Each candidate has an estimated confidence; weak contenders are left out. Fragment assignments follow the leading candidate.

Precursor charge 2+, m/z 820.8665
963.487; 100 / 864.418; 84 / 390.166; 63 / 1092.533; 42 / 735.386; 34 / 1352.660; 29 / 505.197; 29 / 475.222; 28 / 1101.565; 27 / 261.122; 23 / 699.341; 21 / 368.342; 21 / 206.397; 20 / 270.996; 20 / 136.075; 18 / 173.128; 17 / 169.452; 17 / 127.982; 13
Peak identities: {"immonium Y": 136.08, "int(PY)": 261.12, "int(PYE)": 390.17, "y4": 475.22, "y6": 735.39, "y7": 864.42, "y8": 963.49, "y9": 1092.53, "y11": 1352.66}
Matches:
#1 (ac)-MDPYEVEFIGENR	99%
Molecular formula: C72H105N17O25S
Precursor mass error: -0.2 ppm
Share of listed intensity explained: 69%
Cleavages seen: 6 of 12
Observed mass: 1639.718 Da

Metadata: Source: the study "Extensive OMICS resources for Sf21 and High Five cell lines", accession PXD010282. Species in the dataset: Spodoptera frugiperda and Trichoplusia ni. The sample: strain: High Five; material: cells; extract: tryptic peptides, high pH reversed-phase prefractionated; method: MaxQuant Andromeda peak list, HCD FTMS. For digestion, trypsin was used. Where isotope peaks gave a fragment's charge, it was converted to its singly charged m/z.